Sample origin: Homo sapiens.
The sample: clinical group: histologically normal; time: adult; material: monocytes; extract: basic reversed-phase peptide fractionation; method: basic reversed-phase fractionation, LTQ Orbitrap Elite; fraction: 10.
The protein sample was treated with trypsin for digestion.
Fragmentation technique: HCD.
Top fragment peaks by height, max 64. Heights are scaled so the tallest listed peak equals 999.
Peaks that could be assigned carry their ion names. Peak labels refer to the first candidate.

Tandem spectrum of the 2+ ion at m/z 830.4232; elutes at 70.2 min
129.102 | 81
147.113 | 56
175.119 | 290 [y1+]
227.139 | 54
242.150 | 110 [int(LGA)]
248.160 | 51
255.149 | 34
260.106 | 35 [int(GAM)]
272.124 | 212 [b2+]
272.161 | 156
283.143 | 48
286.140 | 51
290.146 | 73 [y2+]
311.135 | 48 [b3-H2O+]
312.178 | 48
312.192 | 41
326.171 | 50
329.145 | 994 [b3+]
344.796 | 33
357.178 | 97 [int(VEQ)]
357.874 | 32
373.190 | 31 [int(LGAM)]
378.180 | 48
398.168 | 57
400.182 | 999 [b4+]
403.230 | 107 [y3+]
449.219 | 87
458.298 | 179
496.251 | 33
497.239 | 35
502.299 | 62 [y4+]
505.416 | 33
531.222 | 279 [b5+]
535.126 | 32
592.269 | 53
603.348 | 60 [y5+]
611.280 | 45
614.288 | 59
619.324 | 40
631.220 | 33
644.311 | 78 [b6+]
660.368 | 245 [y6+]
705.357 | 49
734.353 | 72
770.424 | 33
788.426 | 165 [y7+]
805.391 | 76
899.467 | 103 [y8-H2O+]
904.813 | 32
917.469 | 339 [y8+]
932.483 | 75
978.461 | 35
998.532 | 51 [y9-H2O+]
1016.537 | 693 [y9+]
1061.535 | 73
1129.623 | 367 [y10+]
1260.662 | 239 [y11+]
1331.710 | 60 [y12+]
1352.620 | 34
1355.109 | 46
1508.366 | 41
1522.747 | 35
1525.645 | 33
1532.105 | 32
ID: [+43.0058]-DLGAMIVEQGTVLDR (firm)
Molecular formula: C69H118N20O25S; Calculated mass: 1658.8298 Da; Precursor error: +1.3 ppm; Matched intensity: 73%; Bonds covered: 13 of 14; From protein: Syntaxin-16 (STX16, O14662); Location: 256-270; Residues the ladder does not order: D1-L2